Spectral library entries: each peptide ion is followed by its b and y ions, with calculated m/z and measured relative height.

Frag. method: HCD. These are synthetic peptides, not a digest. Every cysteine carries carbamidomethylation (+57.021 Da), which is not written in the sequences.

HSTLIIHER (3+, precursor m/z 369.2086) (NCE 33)
-----
175.1190 | 999 (y1)
225.0982 | 342 (b2)
304.1616 | 218 (y2)
326.1459 | 207 (b3)
439.2299 | 339 (b4)
441.2205 | 805 (y3)
552.3140 | 146 (b5)
554.3045 | 490 (y4)
667.3886 | 170 (y5)
-----

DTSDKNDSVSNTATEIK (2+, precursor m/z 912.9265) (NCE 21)
-----
147.1128 | 115 (y1)
260.1969 | 342 (y2)
389.2395 | 136 (y3)
419.1409 | 98 (b4)
490.2871 | 67 (y4)
547.2358 | 87 (b5)
561.3243 | 106 (y5)
661.2787 | 92 (b6)
662.3719 | 99 (y6)
703.8597 | 447 (y13^2)
761.3732 | 71 (y14^2)
776.3057 | 268 (b7)
783.3317 | 151 (b15^2)
804.8892 | 257 (y15^2)
839.8738 | 190 (b16^2)
855.4130 | 999 (y16^2)
962.4061 | 192 (b9)
1163.4811 | 66 (b11)
1164.5742 | 134 (y11)
1278.6172 | 286 (y12)
1335.5659 | 85 (b13)
1436.6135 | 69 (b14)
1565.6561 | 148 (b15)
1678.7402 | 97 (b16)
-----

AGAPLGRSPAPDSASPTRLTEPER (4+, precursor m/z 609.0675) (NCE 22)
-----
129.0659 | 130 (b2)
175.1190 | 12 (y1)
200.1030 | 301 (b3)
297.1557 | 47 (b4)
355.7008 | 10 (b8^2)
366.8683 | 4 (y9^3)
401.2143 | 17 (y3)
404.2272 | 42 (b9^2)
410.2398 | 80 (b5)
439.7458 | 250 (b10^2)
448.5686 | 4 (y12^3)
467.2613 | 7 (b6)
488.2722 | 31 (b11^2)
519.2619 | 999 (y14^3)
530.2569 | 4 (y4)
542.9409 | 4 (y15^3)
545.7856 | 25 (b12^2)
549.7988 | 69 (y9^2)
575.2918 | 26 (y16^3)
589.3016 | 22 (b13^2)
593.3148 | 91 (y10^2)
604.3025 | 12 (y17^3)
623.3624 | 5 (b7)
624.8202 | 15 (b14^2)
628.8333 | 41 (y11^2)
656.3362 | 15 (y18^3)
668.3362 | 14 (b15^2)
672.3493 | 78 (y12^2)
675.3434 | 253 (y19^3)
710.3944 | 14 (b8)
713.0381 | 137 (y20^3)
729.8628 | 55 (y13^2)
745.3890 | 851 (y21^3)
769.0680 | 33 (y22^3)
778.3892 | 263 (y14^2)
788.0752 | 57 (y23^3)
807.4471 | 4 (b9)
813.9077 | 18 (y15^2)
862.4341 | 7 (y16^2)
878.4843 | 171 (b10)
-----

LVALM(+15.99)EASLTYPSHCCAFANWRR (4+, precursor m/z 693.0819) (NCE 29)
-----
175.1190 | 85 (y1)
213.1598 | 434 (b2)
284.1969 | 292 (b3)
397.2809 | 41 (b4)
521.2349 | 210 (y12^3)
575.5893 | 53 (y13^3)
609.2719 | 46 (y14^3)
620.7767 | 50 (y9^2)
646.9666 | 31 (y15^3)
673.3589 | 65 (b6)
675.9772 | 80 (y16^3)
699.6562 | 102 (y17^3)
732.8222 | 73 (y11^2)
742.6704 | 87 (y18^3)
744.3961 | 67 (b7)
765.3871 | 34 (b14^2)
781.3486 | 999 (y12^2)
791.6823 | 148 (y19^3)
831.4280 | 70 (b8)
853.0560 | 44 (y21^3)
862.8802 | 301 (y13^2)
913.4041 | 510 (y14^2)
969.9462 | 267 (y15^2)
1013.4622 | 452 (y16^2)
1048.9807 | 281 (y17^2)
1113.5021 | 260 (y18^2)
1187.0198 | 41 (y19^2)
-----

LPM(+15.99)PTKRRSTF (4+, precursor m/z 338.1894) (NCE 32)
-----
166.0863 | 62 (y1)
267.1339 | 13 (y2)
397.7352 | 45 (y6^2)
412.8888 | 29 (y10^3)
448.2591 | 38 (y7^2)
496.7854 | 999 (y8^2)
510.2671 | 35 (y4)
570.3032 | 126 (y9^2)
-----

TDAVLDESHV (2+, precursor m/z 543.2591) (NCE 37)
-----
217.0819 | 999 (b2)
255.1452 | 434 (y2)
288.1190 | 666 (b3)
342.1772 | 188 (y3)
387.1874 | 34 (b4)
471.2198 | 213 (y4)
586.2467 | 182 (y5)
699.3308 | 348 (y6)
798.3992 | 99 (y7)
869.4363 | 109 (y8)
984.4633 | 22 (y9)
-----

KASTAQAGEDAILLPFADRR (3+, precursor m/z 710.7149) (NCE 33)
-----
166.1137 | 999 (y2^2)
175.1190 | 580 (y1)
200.1394 | 281 (b2)
259.1457 | 18 (y4^2)
287.1714 | 107 (b3)
329.6796 | 16 (b7^2)
331.2201 | 703 (y2)
332.6799 | 11 (y5^2)
381.2063 | 472 (y6^2)
422.7116 | 17 (b9^2)
437.7483 | 127 (y7^2)
446.2470 | 23 (y3)
459.2562 | 67 (b5)
480.2251 | 100 (b10^2)
494.2903 | 114 (y8^2)
515.7437 | 96 (b11^2)
517.2841 | 25 (y4)
586.3510 | 696 (y10^2)
587.3148 | 154 (b6)
643.8644 | 136 (y11^2)
658.3519 | 72 (b7)
664.3525 | 27 (y5)
708.3857 | 48 (y12^2)
736.8964 | 367 (y13^2)
761.4053 | 400 (y6)
772.4150 | 450 (y14^2)
807.4303 | 30 (b16^2)
836.4443 | 295 (y15^2)
844.4159 | 33 (b9)
871.9628 | 360 (y16^2)
874.4894 | 79 (y7)
900.4623 | 21 (b18^2)
922.4867 | 246 (y17^2)
959.4429 | 99 (b10)
966.0027 | 651 (y18^2)
987.5734 | 65 (y8)
1001.5212 | 463 (y19^2)
1030.4800 | 180 (b11)
1143.5641 | 103 (b12)
1171.6946 | 39 (y10)
1256.6481 | 48 (b13)
1369.7322 | 21 (b14)
-----

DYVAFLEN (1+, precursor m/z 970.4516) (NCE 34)
-----
133.0608 | 53 (y1)
262.1034 | 107 (y2)
279.0975 | 684 (b2)
375.1874 | 67 (y3)
378.1660 | 999 (b3)
449.2031 | 629 (b4)
522.2559 | 24 (y4)
593.2930 | 15 (y5)
596.2715 | 134 (b5)
709.3555 | 20 (b6)
-----

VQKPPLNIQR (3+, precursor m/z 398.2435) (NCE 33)
-----
175.1190 | 120 (y1)
227.1446 | 18 (b4^2)
228.1343 | 62 (b2)
303.1775 | 90 (y2)
370.7243 | 175 (y6^2)
416.2616 | 102 (y3)
419.2507 | 999 (y7^2)
453.2820 | 40 (b4)
483.2982 | 95 (y8^2)
530.3045 | 304 (y4)
547.3275 | 35 (y9^2)
643.3886 | 103 (y5)
740.4413 | 430 (y6)
777.4617 | 12 (b7)
837.4941 | 679 (y7)
-----

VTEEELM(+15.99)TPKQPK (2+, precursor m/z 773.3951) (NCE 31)
-----
147.1128 | 51 (y1)
201.1234 | 205 (b2)
244.1656 | 999 (y2)
372.2242 | 112 (y3)
459.2086 | 168 (b4)
479.7731 | 36 (y8^2)
544.2944 | 98 (y9^2)
588.2512 | 129 (b5)
597.3719 | 563 (y5)
608.8157 | 210 (y10^2)
673.3370 | 423 (y11^2)
698.4196 | 330 (y6)
701.3352 | 56 (b6)
723.8609 | 542 (y12^2)
845.4550 | 400 (y7)
848.3706 | 42 (b7)
949.4183 | 56 (b8)
958.5390 | 362 (y8)
1087.5817 | 270 (y9)
1216.6241 | 173 (y10)
1302.6246 | 260 (b11)
1345.6667 | 214 (y11)
-----

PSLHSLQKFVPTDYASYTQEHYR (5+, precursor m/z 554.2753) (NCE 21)
-----
218.1212 | 14 (b4^2)
261.6372 | 23 (b5^2)
318.1792 | 22 (b6^2)
338.1823 | 13 (y2)
361.8333 | 35 (y8^3)
379.8853 | 25 (b10^3)
385.5124 | 67 (y9^3)
412.2363 | 58 (b11^3)
417.1987 | 95 (y6^2)
435.2350 | 15 (b4)
439.8668 | 146 (y10^3)
445.9188 | 123 (b12^3)
446.2560 | 147 (b8^2)
475.2412 | 29 (y3)
484.2611 | 335 (b13^3)
498.7303 | 154 (y7^2)
519.7902 | 35 (b9^2)
522.2671 | 27 (b5)
538.6156 | 133 (b14^3)
542.2463 | 999 (y8^2)
544.2426 | 139 (y13^3)
562.2946 | 122 (b15^3)
569.3244 | 138 (b10^2)
577.7649 | 656 (y9^2)
591.3053 | 39 (b16^3)
604.2838 | 40 (y4)
659.2966 | 220 (y10^2)
668.3746 | 70 (b12^2)
725.8881 | 405 (b13^2)
732.3423 | 22 (y5)
767.3339 | 40 (y12^2)
807.4197 | 141 (b14^2)
815.8602 | 54 (y13^2)
1137.6415 | 17 (b10)
-----